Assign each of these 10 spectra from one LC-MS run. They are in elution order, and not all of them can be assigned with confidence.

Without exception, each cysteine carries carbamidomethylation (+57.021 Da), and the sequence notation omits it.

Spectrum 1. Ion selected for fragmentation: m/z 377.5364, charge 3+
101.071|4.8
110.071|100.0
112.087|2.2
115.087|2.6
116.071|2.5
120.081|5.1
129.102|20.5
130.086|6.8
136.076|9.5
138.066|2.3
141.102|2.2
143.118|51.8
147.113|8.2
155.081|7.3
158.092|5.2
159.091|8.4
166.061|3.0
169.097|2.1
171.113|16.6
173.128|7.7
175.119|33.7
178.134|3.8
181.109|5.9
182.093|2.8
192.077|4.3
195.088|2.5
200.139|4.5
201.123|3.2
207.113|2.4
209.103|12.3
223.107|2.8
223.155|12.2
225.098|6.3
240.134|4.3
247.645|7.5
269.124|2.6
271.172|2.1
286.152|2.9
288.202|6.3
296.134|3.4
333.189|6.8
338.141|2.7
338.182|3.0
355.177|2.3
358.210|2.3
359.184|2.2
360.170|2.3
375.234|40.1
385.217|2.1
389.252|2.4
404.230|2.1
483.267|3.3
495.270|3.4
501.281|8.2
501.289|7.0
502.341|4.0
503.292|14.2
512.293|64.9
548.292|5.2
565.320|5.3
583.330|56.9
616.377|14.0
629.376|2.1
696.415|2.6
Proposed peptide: no reliable match

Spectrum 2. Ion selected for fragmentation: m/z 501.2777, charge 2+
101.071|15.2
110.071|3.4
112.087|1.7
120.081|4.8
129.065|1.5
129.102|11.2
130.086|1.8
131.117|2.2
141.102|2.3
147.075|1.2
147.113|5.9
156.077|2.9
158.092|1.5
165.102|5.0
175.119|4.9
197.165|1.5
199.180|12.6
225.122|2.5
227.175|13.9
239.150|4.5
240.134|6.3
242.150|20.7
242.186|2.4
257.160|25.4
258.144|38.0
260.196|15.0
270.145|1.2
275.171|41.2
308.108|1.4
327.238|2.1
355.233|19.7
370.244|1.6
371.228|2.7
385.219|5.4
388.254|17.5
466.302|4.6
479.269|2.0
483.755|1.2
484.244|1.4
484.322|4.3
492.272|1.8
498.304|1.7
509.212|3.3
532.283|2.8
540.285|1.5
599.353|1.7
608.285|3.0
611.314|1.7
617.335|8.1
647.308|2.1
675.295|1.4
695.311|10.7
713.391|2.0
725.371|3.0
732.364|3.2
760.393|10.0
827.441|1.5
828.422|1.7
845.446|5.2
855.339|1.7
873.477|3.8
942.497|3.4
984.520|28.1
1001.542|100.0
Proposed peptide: RLDLTNNR
Confidence: 0.90
Interpreted peaks:
101.071|15.2 = n/a
110.071|3.4 = n/a
112.087|1.7 = R-NH3 immonium
120.081|4.8 = n/a
129.065|1.5 = n/a
129.102|11.2 = n/a
130.086|1.8 = n/a
131.117|2.2 = n/a
141.102|2.3 = n/a
147.075|1.2 = n/a
147.113|5.9 = n/a
156.077|2.9 = n/a
158.092|1.5 = y1-NH3
165.102|5.0 = n/a
175.119|4.9 = y1
197.165|1.5 = n/a
199.180|12.6 = n/a
225.122|2.5 = n/a
227.175|13.9 = n/a
239.150|4.5 = n/a
240.134|6.3 = n/a
242.150|20.7 = n/a
242.186|2.4 = n/a
257.160|25.4 = n/a
258.144|38.0 = n/a
260.196|15.0 = n/a
270.145|1.2 = n/a
275.171|41.2 = n/a
308.108|1.4 = n/a
327.238|2.1 = n/a
355.233|19.7 = n/a
370.244|1.6 = n/a
371.228|2.7 = n/a
385.219|5.4 = b3
388.254|17.5 = n/a
466.302|4.6 = n/a
479.269|2.0 = n/a
483.755|1.2 = n/a
484.244|1.4 = n/a
484.322|4.3 = n/a
492.272|1.8 = prec-H2O^2
498.304|1.7 = b4
509.212|3.3 = n/a
532.283|2.8 = n/a
540.285|1.5 = n/a
599.353|1.7 = b5
608.285|3.0 = n/a
611.314|1.7 = n/a
617.335|8.1 = y5
647.308|2.1 = n/a
675.295|1.4 = n/a
695.311|10.7 = n/a
713.391|2.0 = b6
725.371|3.0 = n/a
732.364|3.2 = y6
760.393|10.0 = n/a
827.441|1.5 = b7
828.422|1.7 = y7-NH3
845.446|5.2 = y7
855.339|1.7 = n/a
873.477|3.8 = n/a
942.497|3.4 = n/a
984.520|28.1 = n/a
1001.542|100.0 = prec

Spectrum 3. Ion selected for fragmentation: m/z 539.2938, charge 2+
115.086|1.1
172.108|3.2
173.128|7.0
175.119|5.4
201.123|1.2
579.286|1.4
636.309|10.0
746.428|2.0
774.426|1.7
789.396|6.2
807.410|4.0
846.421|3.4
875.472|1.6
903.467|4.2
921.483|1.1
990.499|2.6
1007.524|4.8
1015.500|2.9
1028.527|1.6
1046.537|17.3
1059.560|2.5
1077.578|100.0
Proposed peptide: unknown

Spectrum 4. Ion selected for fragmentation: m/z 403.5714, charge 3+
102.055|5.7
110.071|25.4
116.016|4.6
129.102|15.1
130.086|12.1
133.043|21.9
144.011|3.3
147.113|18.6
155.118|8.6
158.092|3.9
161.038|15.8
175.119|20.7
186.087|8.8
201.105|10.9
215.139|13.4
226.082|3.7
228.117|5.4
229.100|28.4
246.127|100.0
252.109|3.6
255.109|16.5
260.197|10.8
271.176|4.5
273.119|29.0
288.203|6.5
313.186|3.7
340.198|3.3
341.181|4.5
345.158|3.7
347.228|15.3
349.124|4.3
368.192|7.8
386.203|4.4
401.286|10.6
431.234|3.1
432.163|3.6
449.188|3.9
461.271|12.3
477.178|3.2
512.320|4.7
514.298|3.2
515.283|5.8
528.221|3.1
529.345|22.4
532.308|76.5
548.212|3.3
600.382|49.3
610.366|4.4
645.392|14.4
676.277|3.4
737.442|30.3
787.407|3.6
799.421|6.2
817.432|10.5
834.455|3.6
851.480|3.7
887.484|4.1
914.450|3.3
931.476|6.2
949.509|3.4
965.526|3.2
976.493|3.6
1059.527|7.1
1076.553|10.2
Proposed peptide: not identified
Seems to contain ions of: LENNHAQLLR, charge 3, m/z 403.22; its peaks: 175.119 is y1 | 288.203 is y2 | 401.286 is y3 | 529.345 is y4 | 600.382 is y5 | 737.442 is y6 | 851.480 is y7 | 965.526 is y8

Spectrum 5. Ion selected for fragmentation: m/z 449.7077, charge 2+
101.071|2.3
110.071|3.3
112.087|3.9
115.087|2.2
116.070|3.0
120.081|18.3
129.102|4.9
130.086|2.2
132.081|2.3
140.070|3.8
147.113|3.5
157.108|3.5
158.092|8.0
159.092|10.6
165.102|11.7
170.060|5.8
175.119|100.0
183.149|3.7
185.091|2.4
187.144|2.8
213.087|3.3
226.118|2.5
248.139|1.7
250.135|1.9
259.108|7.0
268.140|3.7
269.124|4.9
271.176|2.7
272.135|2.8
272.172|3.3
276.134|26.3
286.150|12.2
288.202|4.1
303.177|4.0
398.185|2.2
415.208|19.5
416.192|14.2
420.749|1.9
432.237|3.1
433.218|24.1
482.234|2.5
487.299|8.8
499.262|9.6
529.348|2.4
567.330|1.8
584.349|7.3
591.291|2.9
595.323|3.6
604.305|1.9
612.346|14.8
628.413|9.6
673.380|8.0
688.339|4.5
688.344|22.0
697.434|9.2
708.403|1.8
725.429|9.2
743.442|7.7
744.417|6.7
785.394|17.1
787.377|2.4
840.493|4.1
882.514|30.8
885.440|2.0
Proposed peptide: unassigned

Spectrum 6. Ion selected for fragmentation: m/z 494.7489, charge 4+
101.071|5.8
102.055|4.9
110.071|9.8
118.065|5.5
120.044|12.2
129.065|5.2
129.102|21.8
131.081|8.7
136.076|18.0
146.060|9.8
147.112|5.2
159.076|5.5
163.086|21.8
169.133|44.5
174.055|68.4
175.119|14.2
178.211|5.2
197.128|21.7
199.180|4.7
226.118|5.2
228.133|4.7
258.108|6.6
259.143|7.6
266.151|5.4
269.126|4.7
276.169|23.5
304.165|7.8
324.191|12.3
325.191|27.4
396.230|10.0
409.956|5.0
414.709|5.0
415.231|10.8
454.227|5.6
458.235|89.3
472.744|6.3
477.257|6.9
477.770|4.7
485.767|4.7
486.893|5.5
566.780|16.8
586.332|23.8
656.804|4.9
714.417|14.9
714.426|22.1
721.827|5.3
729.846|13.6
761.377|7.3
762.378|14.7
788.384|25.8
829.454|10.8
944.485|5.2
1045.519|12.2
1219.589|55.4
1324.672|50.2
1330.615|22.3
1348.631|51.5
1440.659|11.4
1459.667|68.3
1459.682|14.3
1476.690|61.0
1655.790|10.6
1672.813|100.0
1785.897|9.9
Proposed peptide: unknown
Seems to contain ions of: WLPVQESSTDDKKPGER, charge 4, m/z 493.75; its peaks: 175.119 is y1 | 458.235 is y4 | 586.332 is y5 | 714.426 is y6 | 829.454 is y7 | 944.485 is y8 | 1219.589 is y11 | 1348.631 is y12 | 1476.690 is y13 | 1672.813 is y15 | 1785.897 is y16

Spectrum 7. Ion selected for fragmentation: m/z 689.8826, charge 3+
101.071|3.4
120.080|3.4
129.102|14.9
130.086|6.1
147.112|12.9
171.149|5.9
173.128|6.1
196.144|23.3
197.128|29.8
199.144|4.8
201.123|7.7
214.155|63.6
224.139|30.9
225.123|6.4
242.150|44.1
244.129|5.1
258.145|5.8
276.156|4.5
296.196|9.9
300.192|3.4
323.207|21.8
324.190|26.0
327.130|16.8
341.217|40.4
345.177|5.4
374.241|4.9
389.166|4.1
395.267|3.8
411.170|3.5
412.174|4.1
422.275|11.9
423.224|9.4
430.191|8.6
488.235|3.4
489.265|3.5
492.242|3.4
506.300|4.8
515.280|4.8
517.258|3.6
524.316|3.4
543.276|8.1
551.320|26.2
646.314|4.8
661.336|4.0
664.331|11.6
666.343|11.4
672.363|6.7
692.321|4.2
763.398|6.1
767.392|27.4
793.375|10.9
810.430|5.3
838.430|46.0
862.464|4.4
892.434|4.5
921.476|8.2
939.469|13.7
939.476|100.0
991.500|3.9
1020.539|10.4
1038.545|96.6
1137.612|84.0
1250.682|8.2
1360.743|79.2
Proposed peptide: unidentified
Seems to contain ions of: QLVVTATDKFEK, charge 2, m/z 689.88; its peaks: 147.112 is y1 | 242.150 is b2 | 276.156 is y2 | 341.217 is b3 | 423.224 is y3 | 551.320 is y4 | 666.343 is y5 | 767.392 is y6 | 838.430 is y7 | 939.476 is y8 | 1038.545 is y9 | 1137.612 is y10

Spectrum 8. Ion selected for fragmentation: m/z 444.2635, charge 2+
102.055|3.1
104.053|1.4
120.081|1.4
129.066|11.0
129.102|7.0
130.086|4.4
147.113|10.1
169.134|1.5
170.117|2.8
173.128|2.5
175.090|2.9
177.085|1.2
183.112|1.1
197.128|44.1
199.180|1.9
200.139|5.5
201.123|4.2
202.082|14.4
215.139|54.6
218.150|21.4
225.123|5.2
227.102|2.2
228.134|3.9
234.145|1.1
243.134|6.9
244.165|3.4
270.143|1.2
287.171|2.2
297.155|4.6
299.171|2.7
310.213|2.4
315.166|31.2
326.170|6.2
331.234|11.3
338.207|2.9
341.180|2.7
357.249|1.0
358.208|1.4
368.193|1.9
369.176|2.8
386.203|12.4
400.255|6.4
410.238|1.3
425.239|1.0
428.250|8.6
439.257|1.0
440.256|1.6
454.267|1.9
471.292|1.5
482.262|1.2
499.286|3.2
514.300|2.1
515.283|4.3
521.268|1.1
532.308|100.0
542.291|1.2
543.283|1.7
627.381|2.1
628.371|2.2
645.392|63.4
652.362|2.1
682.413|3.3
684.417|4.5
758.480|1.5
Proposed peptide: EIISNLAK
Confidence: 0.90
Interpreted peaks:
102.055|3.1 = a1
104.053|1.4 = n/a
120.081|1.4 = n/a
129.066|11.0 = n/a
129.102|7.0 = y1-H2O
130.086|4.4 = y1-NH3
147.113|10.1 = y1
169.134|1.5 = n/a
170.117|2.8 = n/a
173.128|2.5 = n/a
175.090|2.9 = n/a
177.085|1.2 = n/a
183.112|1.1 = n/a
197.128|44.1 = n/a
199.180|1.9 = n/a
200.139|5.5 = y2-H2O
201.123|4.2 = y2-NH3
202.082|14.4 = int(SN)
215.139|54.6 = a2
218.150|21.4 = y2
225.123|5.2 = b2-H2O
227.102|2.2 = n/a
228.134|3.9 = int(NL)
234.145|1.1 = n/a
243.134|6.9 = b2
244.165|3.4 = n/a
270.143|1.2 = n/a
287.171|2.2 = n/a
297.155|4.6 = int(ISN-H2O)
299.171|2.7 = int(NLA)
310.213|2.4 = n/a
315.166|31.2 = int(ISN)
326.170|6.2 = n/a
331.234|11.3 = y3
338.207|2.9 = b3-H2O
341.180|2.7 = n/a
357.249|1.0 = n/a
358.208|1.4 = n/a
368.193|1.9 = n/a
369.176|2.8 = n/a
386.203|12.4 = int(SNLA)
400.255|6.4 = n/a
410.238|1.3 = n/a
425.239|1.0 = b4-H2O
428.250|8.6 = y4-NH3
439.257|1.0 = n/a
440.256|1.6 = n/a
454.267|1.9 = n/a
471.292|1.5 = n/a
482.262|1.2 = n/a
499.286|3.2 = n/a
514.300|2.1 = y5-H2O
515.283|4.3 = y5-NH3
521.268|1.1 = n/a
532.308|100.0 = y5
542.291|1.2 = n/a
543.283|1.7 = n/a
627.381|2.1 = y6-H2O
628.371|2.2 = y6-NH3
645.392|63.4 = y6
652.362|2.1 = b6-H2O
682.413|3.3 = n/a
684.417|4.5 = n/a
758.480|1.5 = y7

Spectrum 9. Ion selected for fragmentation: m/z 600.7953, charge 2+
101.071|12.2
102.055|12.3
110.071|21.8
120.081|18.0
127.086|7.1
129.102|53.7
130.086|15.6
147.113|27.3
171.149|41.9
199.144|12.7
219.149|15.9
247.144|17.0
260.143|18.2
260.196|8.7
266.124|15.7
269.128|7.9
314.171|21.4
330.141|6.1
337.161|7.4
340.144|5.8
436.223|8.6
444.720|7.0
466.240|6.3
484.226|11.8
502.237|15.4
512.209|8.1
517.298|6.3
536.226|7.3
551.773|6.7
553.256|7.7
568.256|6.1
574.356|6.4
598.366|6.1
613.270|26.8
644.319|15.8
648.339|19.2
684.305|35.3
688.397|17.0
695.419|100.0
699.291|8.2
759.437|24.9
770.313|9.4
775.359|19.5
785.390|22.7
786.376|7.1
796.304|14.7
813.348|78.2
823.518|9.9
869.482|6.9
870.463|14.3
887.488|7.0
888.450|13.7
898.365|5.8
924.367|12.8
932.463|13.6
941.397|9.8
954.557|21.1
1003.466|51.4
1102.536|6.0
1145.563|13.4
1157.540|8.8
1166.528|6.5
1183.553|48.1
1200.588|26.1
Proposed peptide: unknown

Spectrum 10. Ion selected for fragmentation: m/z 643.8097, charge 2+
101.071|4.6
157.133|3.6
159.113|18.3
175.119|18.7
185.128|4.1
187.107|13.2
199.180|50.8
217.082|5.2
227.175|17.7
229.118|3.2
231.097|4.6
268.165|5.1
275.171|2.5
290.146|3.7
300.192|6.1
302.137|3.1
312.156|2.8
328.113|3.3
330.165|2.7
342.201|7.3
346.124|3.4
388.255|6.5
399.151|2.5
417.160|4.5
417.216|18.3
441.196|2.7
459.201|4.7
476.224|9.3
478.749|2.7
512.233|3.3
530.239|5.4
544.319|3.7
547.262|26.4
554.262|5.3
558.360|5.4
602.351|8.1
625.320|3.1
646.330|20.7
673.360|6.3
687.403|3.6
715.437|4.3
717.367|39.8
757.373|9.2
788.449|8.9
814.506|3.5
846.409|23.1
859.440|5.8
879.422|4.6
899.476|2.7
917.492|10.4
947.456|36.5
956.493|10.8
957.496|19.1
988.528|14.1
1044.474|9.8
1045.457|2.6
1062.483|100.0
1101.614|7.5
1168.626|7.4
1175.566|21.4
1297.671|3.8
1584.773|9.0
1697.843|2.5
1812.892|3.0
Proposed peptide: DSQPWEQALGR
Confidence: 0.75
Interpreted peaks:
101.071|4.6 = Q immonium
157.133|3.6 = n/a
159.113|18.3 = n/a
175.119|18.7 = y1
185.128|4.1 = n/a
187.107|13.2 = n/a
199.180|50.8 = n/a
217.082|5.2 = n/a
227.175|17.7 = n/a
229.118|3.2 = n/a
231.097|4.6 = n/a
268.165|5.1 = n/a
275.171|2.5 = n/a
290.146|3.7 = n/a
300.192|6.1 = n/a
302.137|3.1 = n/a
312.156|2.8 = n/a
328.113|3.3 = n/a
330.165|2.7 = n/a
342.201|7.3 = n/a
346.124|3.4 = n/a
388.255|6.5 = n/a
399.151|2.5 = n/a
417.160|4.5 = n/a
417.216|18.3 = n/a
441.196|2.7 = n/a
459.201|4.7 = n/a
476.224|9.3 = n/a
478.749|2.7 = y8^2
512.233|3.3 = n/a
530.239|5.4 = n/a
544.319|3.7 = y5
547.262|26.4 = n/a
554.262|5.3 = n/a
558.360|5.4 = n/a
602.351|8.1 = n/a
625.320|3.1 = n/a
646.330|20.7 = n/a
673.360|6.3 = y6
687.403|3.6 = n/a
715.437|4.3 = n/a
717.367|39.8 = n/a
757.373|9.2 = n/a
788.449|8.9 = n/a
814.506|3.5 = n/a
846.409|23.1 = n/a
859.440|5.8 = y7
879.422|4.6 = n/a
899.476|2.7 = n/a
917.492|10.4 = n/a
947.456|36.5 = n/a
956.493|10.8 = y8
957.496|19.1 = n/a
988.528|14.1 = n/a
1044.474|9.8 = n/a
1045.457|2.6 = n/a
1062.483|100.0 = n/a
1101.614|7.5 = n/a
1168.626|7.4 = n/a
1175.566|21.4 = n/a
1297.671|3.8 = n/a
1584.773|9.0 = n/a
1697.843|2.5 = n/a
1812.892|3.0 = n/a

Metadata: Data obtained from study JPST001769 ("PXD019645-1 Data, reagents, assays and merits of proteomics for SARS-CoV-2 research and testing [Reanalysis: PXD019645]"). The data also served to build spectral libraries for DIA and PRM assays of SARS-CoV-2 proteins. The protease used was trypsin. Acquired on Orbitrap Fusion Lumos.